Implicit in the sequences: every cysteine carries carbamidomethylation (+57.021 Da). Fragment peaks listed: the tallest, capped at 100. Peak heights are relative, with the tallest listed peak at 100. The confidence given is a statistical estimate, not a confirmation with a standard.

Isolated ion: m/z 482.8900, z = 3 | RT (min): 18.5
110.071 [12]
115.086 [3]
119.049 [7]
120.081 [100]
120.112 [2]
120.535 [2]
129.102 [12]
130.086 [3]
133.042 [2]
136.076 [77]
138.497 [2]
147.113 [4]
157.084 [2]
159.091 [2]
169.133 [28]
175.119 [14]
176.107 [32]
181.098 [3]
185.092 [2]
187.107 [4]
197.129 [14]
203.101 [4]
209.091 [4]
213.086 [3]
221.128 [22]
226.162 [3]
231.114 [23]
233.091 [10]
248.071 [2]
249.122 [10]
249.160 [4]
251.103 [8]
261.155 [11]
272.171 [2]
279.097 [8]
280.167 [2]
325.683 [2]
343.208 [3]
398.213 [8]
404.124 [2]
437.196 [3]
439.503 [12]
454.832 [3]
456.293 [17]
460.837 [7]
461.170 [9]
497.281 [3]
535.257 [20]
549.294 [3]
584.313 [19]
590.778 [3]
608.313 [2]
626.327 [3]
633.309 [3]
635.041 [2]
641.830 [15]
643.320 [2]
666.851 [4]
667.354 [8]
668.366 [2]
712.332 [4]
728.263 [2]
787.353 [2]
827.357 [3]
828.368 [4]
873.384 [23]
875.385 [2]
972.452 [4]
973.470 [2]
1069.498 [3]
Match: FTEPVSCEVHNK [probable]
Precursor error: -8.8 ppm
Matched intensity: 50%
Bond coverage: 9 of 11
Protein: Kin of IRRE-like protein 1 (KIRREL1, Q96J84)
Protein positions: 281-292
Residues the ladder does not order: F1-T2, S6-C7
Identified fragments: 120.081 immonium F | 169.133 internal-PV-CO | 231.114 b2-H2O+ | 873.384 y7+ | 221.128 a2+ | 535.257 y9++ | 197.129 internal-PV | 110.071 immonium H | 129.102 y1-H2O+ | 261.155 y2+ | 249.122 b2+ | 398.213 y3+ | 972.452 y8+ | 187.107 internal-VS | 147.113 y1+ | 497.281 y4+ | 437.196 y7++ | 1069.498 y9+ | 626.327 y5+ | 130.086 y1-NH3+ | 590.778 y10-H2O++ | 248.071 internal-SC | 608.313 y5-H2O+ | 133.042 immonium C(cam)

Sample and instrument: Species sampled: Homo sapiens. The fragments were produced by HCD.